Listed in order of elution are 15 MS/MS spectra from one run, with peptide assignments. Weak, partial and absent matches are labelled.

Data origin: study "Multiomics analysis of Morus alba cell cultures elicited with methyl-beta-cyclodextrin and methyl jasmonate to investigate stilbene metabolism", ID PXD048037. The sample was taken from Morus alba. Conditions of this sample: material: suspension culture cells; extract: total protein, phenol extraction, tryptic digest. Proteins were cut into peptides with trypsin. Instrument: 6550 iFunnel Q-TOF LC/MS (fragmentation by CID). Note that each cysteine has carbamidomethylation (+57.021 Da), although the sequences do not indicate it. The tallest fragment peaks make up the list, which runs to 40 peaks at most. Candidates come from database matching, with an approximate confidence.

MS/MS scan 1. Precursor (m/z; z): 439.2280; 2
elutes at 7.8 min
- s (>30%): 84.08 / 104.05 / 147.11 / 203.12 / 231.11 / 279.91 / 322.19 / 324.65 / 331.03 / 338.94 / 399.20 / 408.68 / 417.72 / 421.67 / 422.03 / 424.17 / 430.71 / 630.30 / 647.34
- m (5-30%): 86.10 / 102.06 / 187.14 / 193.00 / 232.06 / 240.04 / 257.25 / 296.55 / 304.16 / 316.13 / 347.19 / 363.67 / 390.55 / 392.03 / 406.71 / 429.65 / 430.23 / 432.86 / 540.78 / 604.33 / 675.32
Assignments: none
Suggested sequence: no confident match

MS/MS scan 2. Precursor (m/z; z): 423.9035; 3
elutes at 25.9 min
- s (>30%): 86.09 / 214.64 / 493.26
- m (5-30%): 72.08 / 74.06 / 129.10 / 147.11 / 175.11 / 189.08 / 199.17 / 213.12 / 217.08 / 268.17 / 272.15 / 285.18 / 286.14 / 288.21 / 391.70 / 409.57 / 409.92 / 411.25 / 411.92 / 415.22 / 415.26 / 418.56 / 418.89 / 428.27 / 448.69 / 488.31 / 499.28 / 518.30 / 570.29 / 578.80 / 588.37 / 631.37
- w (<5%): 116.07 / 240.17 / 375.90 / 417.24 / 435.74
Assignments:
428.27: y3
214.64: y3²⁺
272.15: y4²⁺
435.74: y7²⁺
493.26: y8²⁺
578.80: y9²⁺
285.18: b2
499.28: b4
411.25: y3-NH3
570.29: y9-NH3²⁺
268.17: b2-NH3
72.08: imm V
86.09: imm L/I
Suggested sequence: IK[+43.0058]DVVEDPRR
Estimated confidence: 85%
Other candidates: anything else (15%)
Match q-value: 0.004
Order not shown by the fragments: V5-E6, P8-R10

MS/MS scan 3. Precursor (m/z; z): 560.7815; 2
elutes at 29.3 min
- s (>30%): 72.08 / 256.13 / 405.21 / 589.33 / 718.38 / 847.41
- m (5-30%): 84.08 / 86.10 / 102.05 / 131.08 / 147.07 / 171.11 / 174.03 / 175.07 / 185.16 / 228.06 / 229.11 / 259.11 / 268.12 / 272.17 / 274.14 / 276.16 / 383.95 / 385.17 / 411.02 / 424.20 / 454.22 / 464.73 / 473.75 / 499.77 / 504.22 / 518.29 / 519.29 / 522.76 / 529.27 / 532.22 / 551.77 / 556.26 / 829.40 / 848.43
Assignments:
276.16: y2
405.21: y3
518.29: y4
589.33: y5
718.38: y6
847.41: y7
473.75: y8²⁺
274.14: b3
532.22: b5
829.40: y7-H2O
256.13: b3-H2O
385.17: b4-H2O
551.77: p-H2O²⁺
72.08: imm V
86.10: imm L/I
Suggested sequence: SSVEEAIETR
Estimated confidence: 99%
Other candidates: -
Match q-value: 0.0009
Order not shown by the fragments: T9-R10

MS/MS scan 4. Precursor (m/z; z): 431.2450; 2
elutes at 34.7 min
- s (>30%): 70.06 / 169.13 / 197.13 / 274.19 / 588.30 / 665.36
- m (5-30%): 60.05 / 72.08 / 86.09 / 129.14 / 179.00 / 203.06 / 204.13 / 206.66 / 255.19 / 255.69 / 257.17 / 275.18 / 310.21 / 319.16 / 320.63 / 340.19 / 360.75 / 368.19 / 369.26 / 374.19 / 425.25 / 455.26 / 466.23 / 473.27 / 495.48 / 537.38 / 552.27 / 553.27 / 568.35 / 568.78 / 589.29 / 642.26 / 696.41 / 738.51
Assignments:
274.19: y2
552.27: y4
665.36: y5
197.13: b2
310.21: b3
473.27: b4
588.30: b5
455.26: b4-H2O
169.13: a2
70.06: imm P
72.08: imm V
86.09: imm L/I
Suggested sequence: PVIYDVR
Estimated confidence: 80%
Other candidates: anything else (20%)

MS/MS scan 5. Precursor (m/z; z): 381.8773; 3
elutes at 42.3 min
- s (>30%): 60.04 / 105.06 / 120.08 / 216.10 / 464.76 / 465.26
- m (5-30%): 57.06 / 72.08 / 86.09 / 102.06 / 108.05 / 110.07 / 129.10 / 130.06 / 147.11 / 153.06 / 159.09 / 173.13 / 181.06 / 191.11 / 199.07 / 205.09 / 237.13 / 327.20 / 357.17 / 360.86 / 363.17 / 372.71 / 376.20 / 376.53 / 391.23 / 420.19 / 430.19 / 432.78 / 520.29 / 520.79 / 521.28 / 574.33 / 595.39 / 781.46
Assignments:
595.39: y5
781.46: y7
391.23: y7²⁺
464.76: y8²⁺
216.10: b2
363.17: b3
420.19: b4
129.10: y1-H2O
520.29: y9-NH3²⁺
199.07: b2-NH3
376.20: p-NH3³⁺
237.13: internal VH
72.08: imm V
86.09: imm L/I
102.06: imm E
110.07: imm H
120.08: imm F
376.53: p-NH3³⁺ iso1
465.26: y8²⁺ iso1
Suggested sequence: SQFGELVHVK
Estimated confidence: 70%
Other candidates: anything else (30%)

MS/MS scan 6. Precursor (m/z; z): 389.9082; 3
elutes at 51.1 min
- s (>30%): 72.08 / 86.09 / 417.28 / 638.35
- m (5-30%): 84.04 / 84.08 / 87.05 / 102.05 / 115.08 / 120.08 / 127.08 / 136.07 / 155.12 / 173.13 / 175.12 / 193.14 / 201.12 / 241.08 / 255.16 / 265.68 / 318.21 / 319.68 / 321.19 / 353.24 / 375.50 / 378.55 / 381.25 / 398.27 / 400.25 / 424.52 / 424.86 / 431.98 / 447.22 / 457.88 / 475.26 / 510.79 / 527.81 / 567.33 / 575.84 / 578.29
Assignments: none
Suggested sequence: no confident match

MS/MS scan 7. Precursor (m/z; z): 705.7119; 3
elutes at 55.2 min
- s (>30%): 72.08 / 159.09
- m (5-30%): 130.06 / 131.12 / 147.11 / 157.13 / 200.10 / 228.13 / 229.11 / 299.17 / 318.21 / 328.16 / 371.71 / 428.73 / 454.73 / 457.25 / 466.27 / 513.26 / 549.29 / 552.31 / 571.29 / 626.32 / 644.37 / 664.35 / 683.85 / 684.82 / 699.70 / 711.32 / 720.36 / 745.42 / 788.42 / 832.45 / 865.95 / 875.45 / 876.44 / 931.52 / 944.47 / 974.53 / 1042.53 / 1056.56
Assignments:
147.11: y1
875.45: y8
974.53: y9
1042.53: b10
571.29: b11²⁺
228.13: y4-NH3²⁺
1056.56: y10-NH3
552.31: b5-NH3
513.26: b10-NH3²⁺
699.70: p-H2O³⁺
229.11: internal DL
299.17: internal AIN
72.08: imm V
Suggested sequence: K[+43.0058]VAINEAAMAVVAANFPDLK
Estimated confidence: 30%
Other candidates: anything else (70%)

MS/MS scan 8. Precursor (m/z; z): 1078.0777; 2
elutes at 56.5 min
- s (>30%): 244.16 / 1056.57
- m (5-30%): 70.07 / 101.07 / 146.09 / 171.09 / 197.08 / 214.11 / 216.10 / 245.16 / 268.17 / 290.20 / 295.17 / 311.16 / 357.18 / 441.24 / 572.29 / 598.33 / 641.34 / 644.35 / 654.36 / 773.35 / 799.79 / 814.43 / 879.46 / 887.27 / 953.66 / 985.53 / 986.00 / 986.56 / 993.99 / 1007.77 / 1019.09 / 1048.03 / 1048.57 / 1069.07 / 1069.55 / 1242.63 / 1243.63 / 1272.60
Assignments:
244.16: y2
985.53: y9
1242.63: y11
814.43: y14²⁺
986.00: y17²⁺
441.24: b4
295.17: b3-H2O
641.34: b12-NH3²⁺
1069.07: p-H2O²⁺
1069.55: p-NH3²⁺
70.07: imm P
101.07: imm Q
1243.63: y11 iso1
Suggested sequence: ALQQSTLK[+43.0058]AWAGKEENIPK
Estimated confidence: 35%
Other candidates: anything else (65%)

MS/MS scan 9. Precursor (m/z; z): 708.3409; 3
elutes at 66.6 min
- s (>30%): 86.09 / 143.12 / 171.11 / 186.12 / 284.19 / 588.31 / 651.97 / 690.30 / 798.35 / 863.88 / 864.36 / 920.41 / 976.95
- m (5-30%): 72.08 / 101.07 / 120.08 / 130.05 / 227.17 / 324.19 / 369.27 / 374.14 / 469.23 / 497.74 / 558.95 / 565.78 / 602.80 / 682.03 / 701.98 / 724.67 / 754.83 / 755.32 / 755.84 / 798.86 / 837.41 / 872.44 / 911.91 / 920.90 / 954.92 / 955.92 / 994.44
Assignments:
588.31: y5
754.83: y13²⁺
798.35: y14²⁺
863.88: y15²⁺
920.41: y16²⁺
976.95: y17²⁺
171.11: b2
284.19: b3
911.91: y16-NH3²⁺
143.12: a2
227.17: internal LL
72.08: imm V
86.09: imm L/I
Suggested sequence: AVLLMSENNPLTDDQGEVR and a sodium ion in place of a proton (+21.982 Da), position not fixed by the fragments
Estimated confidence: 40%
Other candidates: anything else (60%)

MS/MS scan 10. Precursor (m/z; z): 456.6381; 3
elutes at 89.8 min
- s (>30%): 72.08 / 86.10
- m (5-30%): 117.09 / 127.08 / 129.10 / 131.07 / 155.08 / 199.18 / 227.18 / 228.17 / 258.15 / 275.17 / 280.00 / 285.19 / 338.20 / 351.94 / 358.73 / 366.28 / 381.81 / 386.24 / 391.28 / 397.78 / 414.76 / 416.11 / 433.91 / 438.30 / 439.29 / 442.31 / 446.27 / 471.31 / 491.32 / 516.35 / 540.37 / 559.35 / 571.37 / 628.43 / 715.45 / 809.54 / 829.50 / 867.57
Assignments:
275.17: y2
446.27: y3
559.35: y4
715.45: y6
414.76: y7²⁺
471.31: y8²⁺
571.37: y10²⁺
227.18: b2
540.37: b5
809.54: b8
129.10: y1-H2O
199.18: a2
285.19: internal LK[+43.0058]
72.08: imm V
86.10: imm L/I
Suggested sequence: ILVTLLGVLK[+43.0058]QK
Estimated confidence: 45%
Other candidates: ILVTLIGVLK[+43.0058]QK (45%); anything else (10%)

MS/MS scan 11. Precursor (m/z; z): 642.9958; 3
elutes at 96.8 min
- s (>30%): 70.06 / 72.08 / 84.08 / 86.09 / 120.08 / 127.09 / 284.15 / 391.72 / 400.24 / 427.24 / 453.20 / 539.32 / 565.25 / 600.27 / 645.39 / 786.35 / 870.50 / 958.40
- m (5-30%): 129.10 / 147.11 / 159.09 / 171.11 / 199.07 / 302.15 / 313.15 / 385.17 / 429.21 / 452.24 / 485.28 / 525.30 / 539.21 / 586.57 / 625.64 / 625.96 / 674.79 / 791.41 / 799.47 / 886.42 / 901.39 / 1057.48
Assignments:
453.20: y3
600.27: y4
786.35: y5
901.39: y6
958.40: y7
1057.48: y8
171.11: b2
799.47: b8
400.24: b8²⁺
870.50: b9
485.28: b10²⁺
385.17: y5-NH3²⁺
539.32: b6-H2O
391.72: b8-NH3²⁺
427.24: b9-NH3²⁺
72.08: imm V
86.09: imm L/I
120.08: imm F
159.09: imm W
Suggested sequence: LGATTIAK[+43.0058]AVGDWFYDR
Estimated confidence: 90%
Other candidates: -
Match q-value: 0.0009
Order not shown by the fragments: L1-G2, A3-K8, Y15-R17

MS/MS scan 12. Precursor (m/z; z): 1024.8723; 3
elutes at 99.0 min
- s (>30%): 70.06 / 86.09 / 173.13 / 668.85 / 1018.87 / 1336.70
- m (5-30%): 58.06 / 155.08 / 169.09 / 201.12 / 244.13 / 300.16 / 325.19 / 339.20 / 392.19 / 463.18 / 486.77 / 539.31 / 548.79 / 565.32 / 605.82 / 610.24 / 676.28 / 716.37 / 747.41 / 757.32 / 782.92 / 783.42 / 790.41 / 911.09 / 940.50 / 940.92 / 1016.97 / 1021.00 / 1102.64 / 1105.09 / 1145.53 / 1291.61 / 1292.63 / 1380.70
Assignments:
1336.70: y13
668.85: y13²⁺
790.41: y16²⁺
325.19: b3
1102.64: b10
1380.70: b12
747.41: b13²⁺
782.92: b14²⁺
486.77: b9-NH3²⁺
1018.87: p-H2O³⁺
300.16: internal DIA
70.06: imm P
86.09: imm L/I
783.42: b14²⁺ iso1
Suggested sequence: LNPLVS[+27.9949]HLSLYDIAATPGVAADVSHINTR
Estimated confidence: 15%
Other candidates: LNPLVSHLS[+27.9949]LYDIAATPGVAADVSHINTR (15%); anything else (70%)

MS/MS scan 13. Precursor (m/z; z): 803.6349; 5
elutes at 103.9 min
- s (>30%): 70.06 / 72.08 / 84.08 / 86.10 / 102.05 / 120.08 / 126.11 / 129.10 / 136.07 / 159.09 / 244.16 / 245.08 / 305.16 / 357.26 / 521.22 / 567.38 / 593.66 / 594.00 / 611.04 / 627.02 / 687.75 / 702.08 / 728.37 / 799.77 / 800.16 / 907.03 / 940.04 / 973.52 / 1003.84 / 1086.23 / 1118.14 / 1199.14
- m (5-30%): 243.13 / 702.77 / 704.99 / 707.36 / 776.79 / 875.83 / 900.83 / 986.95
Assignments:
244.16: y2
357.26: y3
567.38: y5
973.52: y8
593.66: b16³⁺
702.08: b19³⁺
129.10: y1-H2O
521.22: internal EYID
70.06: imm P
72.08: imm V
84.08: imm K-NH3
86.10: imm L/I
102.05: imm E
136.07: imm Y
159.09: imm W
594.00: b16³⁺ iso1
Suggested sequence: KVPVLVHHDKPLAESQVILEYIDETWENYPILPK picked at isotope +1
Estimated confidence: 50%
Other candidates: KVPVLVHHDKPLAESQ[+0.9840]VILEYIDETWENYPILPK (10%); anything else (40%)

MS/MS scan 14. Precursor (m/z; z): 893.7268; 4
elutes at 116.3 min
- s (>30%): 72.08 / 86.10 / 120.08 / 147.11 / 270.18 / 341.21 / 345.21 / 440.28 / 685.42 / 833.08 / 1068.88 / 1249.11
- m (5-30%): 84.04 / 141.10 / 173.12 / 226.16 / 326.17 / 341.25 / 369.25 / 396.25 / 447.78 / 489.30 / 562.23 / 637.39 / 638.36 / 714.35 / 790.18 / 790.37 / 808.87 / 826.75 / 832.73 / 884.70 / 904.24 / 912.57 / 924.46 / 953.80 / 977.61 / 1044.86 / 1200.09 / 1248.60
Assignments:
345.21: y3
685.42: y6
912.57: y8
1200.09: y22²⁺
1248.60: y23²⁺
270.18: b3
369.25: b4
440.28: b5
977.61: b10
447.78: y8-H2O²⁺
638.36: y11-H2O²⁺
326.17: internal PID
341.21: internal QVL
637.39: internal PIDVIV
72.08: imm V
84.04: imm Q-NH3
86.10: imm L/I
120.08: imm F
1249.11: y23²⁺ iso1
Suggested sequence: VGLVAPIDVIVPPGNTGLDPSQTSFFQVLNIPTK with a potassium ion in place of a proton (+37.956 Da); the site is not settled
Estimated confidence: 40%
Other candidates: anything else (60%)

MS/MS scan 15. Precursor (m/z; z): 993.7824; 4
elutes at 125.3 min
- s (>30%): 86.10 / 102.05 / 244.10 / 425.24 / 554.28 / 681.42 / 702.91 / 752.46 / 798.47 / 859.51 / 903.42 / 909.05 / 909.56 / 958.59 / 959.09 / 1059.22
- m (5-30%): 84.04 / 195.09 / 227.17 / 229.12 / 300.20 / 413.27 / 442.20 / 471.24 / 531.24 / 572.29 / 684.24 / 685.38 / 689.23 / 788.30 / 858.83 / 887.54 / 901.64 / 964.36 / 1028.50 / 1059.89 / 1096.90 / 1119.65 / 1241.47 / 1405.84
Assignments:
702.91: y14²⁺
752.46: y15²⁺
859.51: y17²⁺
909.05: y18²⁺
958.59: y19²⁺
229.12: b2
572.29: b5
685.38: b6
798.47: b7
425.24: b4-H2O
554.28: b5-H2O
413.27: internal VVTL
471.24: internal LLED
84.04: imm E-H2O
86.10: imm L/I
102.05: imm E
959.09: y19²⁺ iso1
Suggested sequence: LDITELLEDLDAEEDENVVVTLVPKVGIGHVSIGGLK[+43.0058]
Estimated confidence: 35%
Other candidates: anything else (65%)